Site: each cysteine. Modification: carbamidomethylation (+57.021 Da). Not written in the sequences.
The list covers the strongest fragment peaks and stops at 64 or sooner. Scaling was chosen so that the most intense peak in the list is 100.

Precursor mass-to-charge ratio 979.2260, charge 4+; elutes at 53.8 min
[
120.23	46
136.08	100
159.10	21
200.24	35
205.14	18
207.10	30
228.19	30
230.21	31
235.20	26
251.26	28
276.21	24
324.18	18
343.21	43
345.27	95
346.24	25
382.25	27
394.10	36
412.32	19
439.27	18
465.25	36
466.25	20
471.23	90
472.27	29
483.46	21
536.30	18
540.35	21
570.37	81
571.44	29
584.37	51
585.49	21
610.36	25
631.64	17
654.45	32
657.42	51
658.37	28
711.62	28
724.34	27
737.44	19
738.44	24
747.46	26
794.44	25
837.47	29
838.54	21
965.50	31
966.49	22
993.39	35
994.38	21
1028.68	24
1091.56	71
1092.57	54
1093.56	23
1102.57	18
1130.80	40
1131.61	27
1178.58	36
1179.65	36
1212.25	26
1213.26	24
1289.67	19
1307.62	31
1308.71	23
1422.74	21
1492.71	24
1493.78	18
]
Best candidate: FWHLPGINIDNLAYGFAYDDVADQSPSLHSPQPTK
Confidence in the match: confident, 99%
Lower-ranked matches: none
Modifications: none; Molecular formula: C180H257N45O54; Calculated mass: 3912.8748 Da; Mass error: +0.0 ppm; Explained intensity: 59%; Bond coverage: 16 of 34; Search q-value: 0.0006; Neutral mass: 3912.875 Da; Residues the ladder does not order: F1-H3, P5-G6, I7-N8, I9-N11, L12-A13, G15-F16, Y18-V21, A22-Q24, P26-L28, P31-Q32, P33-K35
What each peak is: 136.08 Imm-Y | 345.27 y3 | 471.23 b3 | 570.37 y5 | 1091.56 y10 | 1092.57 y10 13C | 657.42 y6 | 584.37 b4 | 120.23 Imm-F | 1130.80 y21++ | 1178.58 y11 | 993.39 y18++ | 654.45 b11++ | 230.21 y2-H2O | 965.50 b8 or b17++ | 1307.62 b11 | 571.44 y5 13C | 472.27 b3 13C | 658.37 y6 13C | 1212.25 y22++ | 794.44 y7 | 1028.68 y19++ | 738.44 b6 | 1492.71 y14 | 1308.71 b11 13C | 159.10 Imm-W | 585.49 b4 13C | 483.46 b8++ | 1289.67 b11-H2O or y12-NH3 | 1493.78 y14 13C

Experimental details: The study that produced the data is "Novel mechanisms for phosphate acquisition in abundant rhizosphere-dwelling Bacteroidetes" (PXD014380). Derived from Flavobacterium sp. 316. Conditions of this sample: strain: DSM2064 (UW101); treatment: phosphate deplete; dose: 50 µM KH2PO4; medium: Minimal A medium with glucose. Digestion was done with trypsin. Instrument | Orbitrap Fusion ETD. Expect fragment mass errors of up to 0.5 m/z.